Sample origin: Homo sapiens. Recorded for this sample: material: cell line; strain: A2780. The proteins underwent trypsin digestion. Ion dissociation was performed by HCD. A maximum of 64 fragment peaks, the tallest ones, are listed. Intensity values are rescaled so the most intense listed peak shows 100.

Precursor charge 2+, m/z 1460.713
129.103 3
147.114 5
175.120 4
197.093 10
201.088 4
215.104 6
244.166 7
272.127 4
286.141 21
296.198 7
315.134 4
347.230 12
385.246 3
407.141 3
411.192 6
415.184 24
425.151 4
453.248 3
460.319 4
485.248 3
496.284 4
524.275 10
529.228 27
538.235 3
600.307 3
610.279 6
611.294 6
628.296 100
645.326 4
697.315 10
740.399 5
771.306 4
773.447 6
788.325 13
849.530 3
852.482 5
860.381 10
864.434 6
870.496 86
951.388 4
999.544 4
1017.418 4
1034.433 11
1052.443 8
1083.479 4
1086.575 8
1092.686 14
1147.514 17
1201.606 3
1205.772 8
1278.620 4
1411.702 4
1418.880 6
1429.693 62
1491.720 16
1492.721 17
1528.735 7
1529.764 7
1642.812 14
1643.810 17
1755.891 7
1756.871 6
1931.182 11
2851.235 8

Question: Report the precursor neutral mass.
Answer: (m/z − 1.00728) × 2 = 2919.411 Da.

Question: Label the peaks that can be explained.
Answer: 147.114 = y1, 347.230 = y3, 460.319 = y4, 773.447 = y7, 870.496 = y8, 999.544 = y9, 1086.575 = y10, 1201.606 = y11, 1429.693 = y13, 1642.812 = y15, 1755.891 = y16, 215.104 = b2, 286.141 = b3, 415.184 = b4, 529.228 = b5, 628.296 = b6, 788.325 = b7, 951.388 = b8, 1052.443 = b9, 1278.620 = b11, 1491.720 = b13, 129.103 = y1-H2O, 852.482 = y8-H2O, 1411.702 = y13-H2O, 197.093 = b2-H2O, 610.279 = b6-H2O, 771.306 = b7-NH3, 1034.433 = b9-H2O, 1147.514 = b10-H2O, 201.088 = int AE, 272.127 = int AAE, 315.134 = int AEN, 407.141 = int C(+57.02)YT-H2O, 411.192 = int SEPP, 425.151 = int C(+57.02)YT, 524.275 = int PPSEI, 538.235 = int C(+57.02)YTL, 1492.721 = b13 iso1, 1643.810 = y15 iso1

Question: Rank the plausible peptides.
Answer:
* (+42.01)-TAAENVC(+57.02)YTLINVPMDSEPPSEISLK: 0.99

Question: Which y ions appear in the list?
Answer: y1, y3, y4, y7, y8, y9, y10, y11, y13, y15 and y16.